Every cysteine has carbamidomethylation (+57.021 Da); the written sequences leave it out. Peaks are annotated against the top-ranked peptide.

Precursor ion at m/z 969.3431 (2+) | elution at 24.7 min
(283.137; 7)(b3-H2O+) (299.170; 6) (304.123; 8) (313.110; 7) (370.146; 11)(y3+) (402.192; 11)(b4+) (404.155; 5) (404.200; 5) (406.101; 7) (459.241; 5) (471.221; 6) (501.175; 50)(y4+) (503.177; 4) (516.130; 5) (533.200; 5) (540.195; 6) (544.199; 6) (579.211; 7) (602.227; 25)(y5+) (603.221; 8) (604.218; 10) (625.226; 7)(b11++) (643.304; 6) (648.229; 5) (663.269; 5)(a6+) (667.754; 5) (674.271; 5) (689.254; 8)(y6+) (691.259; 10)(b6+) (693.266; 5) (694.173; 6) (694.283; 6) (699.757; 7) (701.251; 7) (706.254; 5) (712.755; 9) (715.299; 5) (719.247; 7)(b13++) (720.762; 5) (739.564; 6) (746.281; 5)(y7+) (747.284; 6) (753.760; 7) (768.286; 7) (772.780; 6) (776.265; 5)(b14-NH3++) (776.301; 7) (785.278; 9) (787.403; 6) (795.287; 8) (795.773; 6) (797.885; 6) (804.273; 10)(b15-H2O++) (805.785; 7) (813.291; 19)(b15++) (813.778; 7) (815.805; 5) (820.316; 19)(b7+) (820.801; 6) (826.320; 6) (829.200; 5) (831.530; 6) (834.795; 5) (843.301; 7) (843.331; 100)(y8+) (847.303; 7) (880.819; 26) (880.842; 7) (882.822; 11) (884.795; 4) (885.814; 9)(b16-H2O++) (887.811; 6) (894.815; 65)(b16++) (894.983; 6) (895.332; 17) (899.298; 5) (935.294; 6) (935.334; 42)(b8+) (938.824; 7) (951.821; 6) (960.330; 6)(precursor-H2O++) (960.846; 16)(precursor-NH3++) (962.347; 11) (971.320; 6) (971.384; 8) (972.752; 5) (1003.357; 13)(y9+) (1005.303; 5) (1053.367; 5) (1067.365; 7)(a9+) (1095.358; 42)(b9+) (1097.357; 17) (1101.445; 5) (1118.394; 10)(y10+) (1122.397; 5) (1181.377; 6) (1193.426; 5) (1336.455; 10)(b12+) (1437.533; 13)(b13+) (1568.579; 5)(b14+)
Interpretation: GKDTCEEDCPGSTMGYM, probability 0.99
Modified residues: only the fixed ones | Molecular formula: C75H116N20O32S4 | Precursor mass error: -11.9 ppm | Intensity explained: 52% | Observed mass: 1936.672 Da | Order taken from the database: G1-T4, C5-E6

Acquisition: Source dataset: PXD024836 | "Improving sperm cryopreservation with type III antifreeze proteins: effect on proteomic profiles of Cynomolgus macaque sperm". Recorded for this sample: organism: Macaca fascicularis; material: sperm. The proteins were cleaved with trypsin. Instrument: timsTOF Pro.